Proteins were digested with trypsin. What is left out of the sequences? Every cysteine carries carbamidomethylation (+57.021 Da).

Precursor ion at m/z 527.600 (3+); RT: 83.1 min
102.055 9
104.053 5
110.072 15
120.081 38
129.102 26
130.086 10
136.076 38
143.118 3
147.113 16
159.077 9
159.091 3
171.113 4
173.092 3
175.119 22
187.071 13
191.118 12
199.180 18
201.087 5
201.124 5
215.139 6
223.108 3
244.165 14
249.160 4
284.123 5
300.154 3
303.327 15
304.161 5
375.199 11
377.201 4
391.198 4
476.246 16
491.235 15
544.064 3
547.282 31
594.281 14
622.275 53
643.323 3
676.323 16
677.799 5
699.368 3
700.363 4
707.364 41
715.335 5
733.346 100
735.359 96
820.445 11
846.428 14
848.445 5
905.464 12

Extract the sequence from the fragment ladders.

Precursor m/z 527.600 at 3+ works out to 1579.778 Da neutral mass.

y series read C-terminus first; origin at water plus a proton (19.018):
y1 175.119: +156.101 = R
y2 304.161: +129.042 = E
y3 375.199: +71.038 = A
y4 476.246: +101.047 = T
y5 547.282: +71.036 = A
y6 676.323: +129.041 = E
y7 733.346: +57.023 = G
y8 846.428: +113.082 = L/I
From the final y ion to the whole peptide (MH+): 734.36 = an unassigned stretch

b ions, from the N-terminus, starting at a proton (1.007):
b? 491.235: +490.228 = an unassigned stretch
b? 622.275: +131.040 = M
b? 735.359: +113.084 = L/I
b? 848.445: +113.086 = L/I
b? 905.464: +57.019 = G

These steps get as far as <490.228>MLLGEATAER, leaving the gaps open. Each L may be isoleucine.

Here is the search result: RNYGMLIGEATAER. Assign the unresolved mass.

Gap 490.228 -> RNYG (490.229)
Total: 1579.778 Da calculated, 1579.778 Da from the precursor.

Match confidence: high
Annotation:
  102.055 imm E
  104.053 imm M
  136.076 imm Y
  143.118 internal IG-CO
  159.077 internal GE-CO
  171.113 internal IG
  173.092 internal AT
  175.119 y1
  187.071 internal GE
  201.087 internal EA
  300.154 internal IGE
  304.161 y2
  375.199 y3
  476.246 y4
  491.235 b4
  547.282 y5
  594.281 a5
  622.275 b5
  676.323 y6
  707.364 a6
  715.335 y7-H2O
  733.346 y7
  735.359 b6
  820.445 a7
  846.428 y8
  848.445 b7
  905.464 b8